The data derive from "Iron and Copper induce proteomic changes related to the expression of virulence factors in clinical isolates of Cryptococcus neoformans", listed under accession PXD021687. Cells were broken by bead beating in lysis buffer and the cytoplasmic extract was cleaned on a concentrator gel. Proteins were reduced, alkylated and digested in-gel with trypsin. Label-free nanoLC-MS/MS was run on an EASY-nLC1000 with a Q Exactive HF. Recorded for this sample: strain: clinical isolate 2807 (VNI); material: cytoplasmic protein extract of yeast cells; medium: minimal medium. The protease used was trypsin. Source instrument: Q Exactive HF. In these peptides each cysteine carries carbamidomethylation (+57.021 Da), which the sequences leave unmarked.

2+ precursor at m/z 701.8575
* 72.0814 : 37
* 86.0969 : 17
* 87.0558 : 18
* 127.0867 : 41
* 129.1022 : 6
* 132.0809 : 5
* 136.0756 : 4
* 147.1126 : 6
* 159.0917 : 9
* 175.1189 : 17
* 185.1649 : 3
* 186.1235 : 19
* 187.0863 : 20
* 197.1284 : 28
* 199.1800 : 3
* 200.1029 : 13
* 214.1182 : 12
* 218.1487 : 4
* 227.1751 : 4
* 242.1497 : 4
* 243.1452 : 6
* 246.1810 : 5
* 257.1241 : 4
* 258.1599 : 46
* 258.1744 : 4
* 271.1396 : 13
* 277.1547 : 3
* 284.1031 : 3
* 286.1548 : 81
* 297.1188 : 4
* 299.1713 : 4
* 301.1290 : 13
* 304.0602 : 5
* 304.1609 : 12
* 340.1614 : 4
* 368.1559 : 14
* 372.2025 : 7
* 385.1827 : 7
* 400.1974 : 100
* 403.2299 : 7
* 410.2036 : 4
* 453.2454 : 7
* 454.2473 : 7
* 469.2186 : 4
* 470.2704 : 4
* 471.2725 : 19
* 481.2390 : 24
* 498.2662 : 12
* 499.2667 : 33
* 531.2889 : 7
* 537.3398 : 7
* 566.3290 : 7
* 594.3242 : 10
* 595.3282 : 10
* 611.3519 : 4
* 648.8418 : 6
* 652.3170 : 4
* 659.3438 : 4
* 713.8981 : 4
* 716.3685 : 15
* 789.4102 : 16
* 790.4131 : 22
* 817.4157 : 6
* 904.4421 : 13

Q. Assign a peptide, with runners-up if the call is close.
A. VWNVSTGQQVER
Confidence: 0.99

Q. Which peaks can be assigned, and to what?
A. Imm-V 72.0814, Imm-N 87.0558, Imm-W 159.0917, y1 175.1189, int(NV-CO) 186.1235, int(NV) 214.1182, int(QQ) 257.1241, a2 258.1599, b2 286.1548, int(WN) 301.1290, y2 304.1609, a3 372.2025, b3 400.1974, y3 403.2299, a4 471.2725, b4 499.2667, y4 531.2889, y11++ 652.3170, y5 659.3438, y6 716.3685, y7 817.4157, y8 904.4421

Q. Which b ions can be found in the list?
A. b2, b3 and b4.

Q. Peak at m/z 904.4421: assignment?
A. The peak at m/z 904.4421 comes from y8, that is, the last 8 residues (STGQQVER), charge 1+.

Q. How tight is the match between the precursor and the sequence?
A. The error is +0.3 ppm, given a calculated m/z of 701.8573.

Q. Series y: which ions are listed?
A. y1, y2, y3, y4, y5, y6, y7, y8 and y11.